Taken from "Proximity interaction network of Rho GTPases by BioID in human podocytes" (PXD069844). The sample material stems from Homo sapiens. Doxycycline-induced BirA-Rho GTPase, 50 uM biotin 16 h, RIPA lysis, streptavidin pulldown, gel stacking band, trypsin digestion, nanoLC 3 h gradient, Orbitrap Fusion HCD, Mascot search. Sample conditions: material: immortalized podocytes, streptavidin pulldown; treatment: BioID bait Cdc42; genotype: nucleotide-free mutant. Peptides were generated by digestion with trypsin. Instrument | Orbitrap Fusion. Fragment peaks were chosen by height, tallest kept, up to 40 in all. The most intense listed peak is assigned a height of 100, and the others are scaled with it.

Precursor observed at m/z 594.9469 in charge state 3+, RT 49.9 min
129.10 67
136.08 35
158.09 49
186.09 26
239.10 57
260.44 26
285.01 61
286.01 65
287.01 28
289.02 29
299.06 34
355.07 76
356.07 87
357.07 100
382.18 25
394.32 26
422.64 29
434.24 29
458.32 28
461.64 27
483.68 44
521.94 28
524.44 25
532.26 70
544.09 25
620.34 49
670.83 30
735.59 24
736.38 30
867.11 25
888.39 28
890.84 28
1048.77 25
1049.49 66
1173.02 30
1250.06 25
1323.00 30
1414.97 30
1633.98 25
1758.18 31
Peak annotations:
136.08,imm Y
158.09,a2+
186.09,b2+
434.24,y4+
620.34,y5+
670.83,y11++
1049.49,y9+
Candidate: NAEQYKDQADK[Carboxymethyl]ASTR, probability 40%; else other, probability 60%
Measured neutral mass: 1781.819 Da